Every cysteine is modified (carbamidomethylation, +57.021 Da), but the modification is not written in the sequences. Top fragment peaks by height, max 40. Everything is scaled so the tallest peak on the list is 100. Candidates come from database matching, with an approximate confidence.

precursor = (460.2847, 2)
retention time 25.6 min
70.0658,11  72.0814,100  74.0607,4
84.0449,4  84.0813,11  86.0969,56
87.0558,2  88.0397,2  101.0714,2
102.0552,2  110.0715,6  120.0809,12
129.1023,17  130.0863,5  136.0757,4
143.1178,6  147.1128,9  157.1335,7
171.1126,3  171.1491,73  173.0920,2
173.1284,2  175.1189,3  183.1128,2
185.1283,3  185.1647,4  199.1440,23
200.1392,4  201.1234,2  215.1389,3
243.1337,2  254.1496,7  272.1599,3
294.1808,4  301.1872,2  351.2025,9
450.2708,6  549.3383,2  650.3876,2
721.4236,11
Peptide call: VVATVVGFK
Assignment confidence: 0.99
Modifications: none
Molecular formula: C44H74N10O11
Calculated monoisotopic mass: 918.5539 Da
Error: +1.1 ppm
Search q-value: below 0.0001
Measured neutral mass: 918.555 Da
Order taken from the database: none
Fragment ions:
147.1128 y1
294.1808 y2
351.2025 y3
450.2708 y4
549.3383 y5
650.3876 y6
721.4236 y7
199.1440 b2
129.1023 y1-H2O
130.0863 y1-NH3
171.1491 a2
143.1178 internal VA-CO
171.1126 internal VA
173.0920 internal AT
173.1284 internal TV-CO
183.1128 internal TV-H2O
201.1234 internal TV
254.1496 internal VAT-H2O
272.1599 internal VAT
72.0814 imm(V)
74.0607 imm(T)
84.0813 imm(K-NH3)
120.0809 imm(F)

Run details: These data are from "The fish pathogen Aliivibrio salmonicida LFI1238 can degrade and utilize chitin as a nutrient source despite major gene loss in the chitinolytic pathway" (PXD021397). Organism(s): Aliivibrio salmonicida LFI1238. The sample: strain: LFI1238; medium: minimal medium with 1% beta-chitin as sole carbon source; time: mid-exponential phase. For digestion, trypsin was used. MS/MS on Q Exactive, fragmentation by HCD.